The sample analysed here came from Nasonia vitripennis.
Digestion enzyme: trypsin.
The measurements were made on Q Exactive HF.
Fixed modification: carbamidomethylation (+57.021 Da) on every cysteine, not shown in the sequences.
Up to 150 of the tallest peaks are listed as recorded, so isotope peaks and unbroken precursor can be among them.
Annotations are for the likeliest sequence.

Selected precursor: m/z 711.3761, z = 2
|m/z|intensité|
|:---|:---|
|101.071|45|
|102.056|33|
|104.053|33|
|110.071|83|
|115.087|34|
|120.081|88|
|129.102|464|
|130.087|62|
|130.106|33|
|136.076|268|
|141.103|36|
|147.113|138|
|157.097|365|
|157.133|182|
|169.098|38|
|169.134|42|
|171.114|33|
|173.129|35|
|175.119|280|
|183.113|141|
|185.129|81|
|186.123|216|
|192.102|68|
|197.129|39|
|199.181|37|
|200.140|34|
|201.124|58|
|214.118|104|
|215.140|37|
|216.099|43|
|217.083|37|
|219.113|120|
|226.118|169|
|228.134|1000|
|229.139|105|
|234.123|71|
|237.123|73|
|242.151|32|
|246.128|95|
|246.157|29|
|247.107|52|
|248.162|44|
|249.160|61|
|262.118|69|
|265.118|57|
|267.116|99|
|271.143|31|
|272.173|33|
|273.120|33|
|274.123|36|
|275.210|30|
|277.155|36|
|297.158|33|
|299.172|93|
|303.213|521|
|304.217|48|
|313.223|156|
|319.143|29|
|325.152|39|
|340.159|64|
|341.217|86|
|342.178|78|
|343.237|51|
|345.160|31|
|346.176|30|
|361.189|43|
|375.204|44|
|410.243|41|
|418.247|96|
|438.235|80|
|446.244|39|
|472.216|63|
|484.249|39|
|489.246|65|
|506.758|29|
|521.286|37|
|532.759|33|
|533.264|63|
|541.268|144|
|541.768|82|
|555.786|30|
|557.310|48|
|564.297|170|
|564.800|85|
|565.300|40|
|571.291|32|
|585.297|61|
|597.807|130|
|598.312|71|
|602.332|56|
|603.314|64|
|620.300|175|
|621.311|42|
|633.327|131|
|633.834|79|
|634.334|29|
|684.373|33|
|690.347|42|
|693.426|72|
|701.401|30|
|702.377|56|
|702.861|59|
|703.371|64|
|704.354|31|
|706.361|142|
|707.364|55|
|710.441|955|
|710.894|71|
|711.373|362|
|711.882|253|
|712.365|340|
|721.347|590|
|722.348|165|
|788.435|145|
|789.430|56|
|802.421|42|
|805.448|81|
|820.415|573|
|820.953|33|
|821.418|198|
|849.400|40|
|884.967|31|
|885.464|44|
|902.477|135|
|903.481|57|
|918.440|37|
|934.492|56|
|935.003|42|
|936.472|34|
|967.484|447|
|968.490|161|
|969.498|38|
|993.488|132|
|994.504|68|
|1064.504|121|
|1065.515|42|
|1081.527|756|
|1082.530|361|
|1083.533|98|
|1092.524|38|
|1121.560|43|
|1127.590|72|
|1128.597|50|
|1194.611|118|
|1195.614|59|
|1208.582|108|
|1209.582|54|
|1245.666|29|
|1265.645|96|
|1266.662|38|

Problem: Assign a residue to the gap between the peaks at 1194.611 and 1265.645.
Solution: Measured gap 71.034 versus residue mass 71.037: a match to alanine (A).

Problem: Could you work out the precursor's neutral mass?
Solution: 1420.738 Da, which is the difference m/z − 1.00728 multiplied by 2.

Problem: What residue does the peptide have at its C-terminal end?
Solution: It is arginine (R).

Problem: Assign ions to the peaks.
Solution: 175.119 y1 +R | 303.213 y2 +K | 533.264 y4 +DD | 620.300 y5 +S | 721.347 y6 +T | 820.415 y7 +V | 967.484 y8 +F | 484.249 y8(2+) | 1081.527 y9 +N | 541.268 y9(2+) | 1194.611 y10 +I | 597.807 y10(2+) | 1265.645 y11 +A | 633.327 y11(2+) | 157.097 b2 +GV | 228.134 b3 +A | 341.217 b4 +I | 602.332 b6 +NF | 701.401 b7 +V | 1064.504 y9-17 | 532.759 y9-17(2+) | 438.235 b5-17 | 585.297 b6-17 | 684.373 b7-17 | 129.102 a2 | 200.140 a3 | 313.223 a4 | 702.861 parent-17(2+) | 711.373 parent(2+) | 157.133 AI-28 internal | 171.114 VA internal | 173.129 VT-28 internal | 183.113 VT-18 internal | 185.129 AI internal | 201.124 VT internal | 234.123 NF-28 internal | 262.118 NF internal | 299.172 AIN internal | 361.189 NFV internal | 375.204 INF internal | 120.081 imm F | 130.106 a2+i | 229.139 b3+i | 304.217 y2+i | 541.768 y9(2+)+i | 598.312 y10(2+)+i | 633.834 y11(2+)+i | 634.334 y11(2+)+2i | 711.882 parent(2+)+i | 722.348 y6+i | 821.418 y7+i | 968.490 y8+i | 969.498 y8+2i | 1065.515 y9-17+i | 1082.530 y9+i | 1083.533 y9+2i | 1195.614 y10+i

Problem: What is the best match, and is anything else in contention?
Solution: GVAINFVTSDDKR
Conf.: confident, 99%

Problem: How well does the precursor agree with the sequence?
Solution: theoretical_mz=711.3728; error=+4.6 ppm.

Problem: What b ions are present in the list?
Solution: b2, b3, b4, b6 and b7.

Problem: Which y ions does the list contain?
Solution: y1, y2, y4, y5, y6, y7, y8, y9, y10 and y11.

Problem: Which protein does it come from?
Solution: Eukaryotic initiation factor 4A (A0A7M7TC19), residues 387 to 399; number of other genes with the same peptide: 1.